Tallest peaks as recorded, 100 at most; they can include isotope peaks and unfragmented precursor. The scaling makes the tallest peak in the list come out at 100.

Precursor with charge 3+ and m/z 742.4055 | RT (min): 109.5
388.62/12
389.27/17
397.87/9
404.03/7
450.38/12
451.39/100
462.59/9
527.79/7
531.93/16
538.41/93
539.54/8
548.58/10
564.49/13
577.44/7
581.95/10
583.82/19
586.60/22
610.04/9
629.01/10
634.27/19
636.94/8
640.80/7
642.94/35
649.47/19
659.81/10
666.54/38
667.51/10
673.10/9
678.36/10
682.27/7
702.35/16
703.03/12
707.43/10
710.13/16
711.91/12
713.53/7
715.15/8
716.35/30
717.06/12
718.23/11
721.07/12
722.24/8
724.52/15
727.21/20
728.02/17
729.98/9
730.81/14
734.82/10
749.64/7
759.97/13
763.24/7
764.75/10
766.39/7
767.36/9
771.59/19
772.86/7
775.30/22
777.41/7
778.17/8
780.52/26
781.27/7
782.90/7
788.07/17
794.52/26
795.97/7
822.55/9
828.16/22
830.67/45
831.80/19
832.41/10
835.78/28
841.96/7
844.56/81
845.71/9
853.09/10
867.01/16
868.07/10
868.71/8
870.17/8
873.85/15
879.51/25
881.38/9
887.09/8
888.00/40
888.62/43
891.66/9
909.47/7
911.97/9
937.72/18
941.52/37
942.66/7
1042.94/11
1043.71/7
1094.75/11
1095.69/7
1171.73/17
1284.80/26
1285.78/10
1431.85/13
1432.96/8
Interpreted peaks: 397.87 y4 2+; 451.39 y1; 527.79 y6 2+; 538.41 y2; 539.54 y2 13C; 577.44 b9-H2O 2+; 586.60 b9 2+; 642.94 y8 2+ or b10 2+; 649.47 y3-NH3; 666.54 y3; 667.51 y3 13C; 707.43 b11-H2O 2+; 716.35 b11 2+; 771.59 b12-H2O 2+; 777.41 y4-NH3; 780.52 b12 2+; 794.52 y4; 844.56 b13 2+; 888.00 b14 2+; 941.52 y5 or b7; 1171.73 b9; 1284.80 y8 or b10; 1431.85 b11; 1432.96 b11 13C
Best hit: LQDREWLTELFQQSK[+304.2071], 0.99
PTMs: a TMTpro tag on K15
Elemental formula: C94[13C]7H158N24[15N]2O30
Mass error: +6.0 ppm
Bonds covered: 5 of 14
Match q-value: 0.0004
Protein: Eukaryotic translation initiation factor 4 gamma 2 (EIF4G2, P78344)
Residues: 684-698
Protein's organism: Homo sapiens
Measured neutral mass: 2224.195 Da

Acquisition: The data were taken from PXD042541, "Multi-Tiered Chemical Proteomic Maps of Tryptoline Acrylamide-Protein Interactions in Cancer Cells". The biological material was derived from Homo sapiens. Recorded for this sample: strain: Ramos; material: cells. Digestion was done with trypsin. The spectra were recorded with CID fragmentation. Fragment m/z values are accurate only to about 0.5.